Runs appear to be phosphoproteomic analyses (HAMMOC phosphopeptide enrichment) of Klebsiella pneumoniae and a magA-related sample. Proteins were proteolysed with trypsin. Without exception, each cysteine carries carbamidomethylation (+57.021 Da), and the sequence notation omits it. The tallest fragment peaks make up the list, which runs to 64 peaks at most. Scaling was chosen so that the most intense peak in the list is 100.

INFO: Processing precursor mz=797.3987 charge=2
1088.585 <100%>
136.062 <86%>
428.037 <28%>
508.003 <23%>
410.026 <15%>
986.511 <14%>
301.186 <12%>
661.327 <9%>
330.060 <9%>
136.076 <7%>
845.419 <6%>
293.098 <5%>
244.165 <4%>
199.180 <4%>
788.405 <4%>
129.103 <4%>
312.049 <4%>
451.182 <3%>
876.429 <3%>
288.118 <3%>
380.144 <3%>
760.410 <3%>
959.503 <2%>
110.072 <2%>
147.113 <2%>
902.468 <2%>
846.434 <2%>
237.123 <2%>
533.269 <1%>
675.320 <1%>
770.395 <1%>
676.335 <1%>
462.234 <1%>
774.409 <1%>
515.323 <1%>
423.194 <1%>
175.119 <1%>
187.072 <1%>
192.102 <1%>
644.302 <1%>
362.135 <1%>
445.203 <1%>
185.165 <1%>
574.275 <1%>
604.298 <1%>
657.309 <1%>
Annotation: 661.33 is y7; 136.08 is immonium Y; 788.41 is parent-H2O²⁺; 129.10 is y1-H2O; 451.18 is b4; 380.14 is b3; 147.11 is y1; 902.47 is y9; 237.12 is a2; 533.27 is y5; 462.23 is y4; 774.41 is y8; 644.30 is y7-NH3; 362.14 is b3-H2O; 445.20 is y4-NH3; 604.30 is y6
Sequences that fit:
- YTDALQQIGAANNSK: very likely, 90%
PTMs: none; Precursor error: +2.1 ppm; Share of listed intensity explained: 12%; Neutral mass: 1592.783 Da; Residues whose order the peaks leave open: Y1-D3, L5-Q6, N12-S14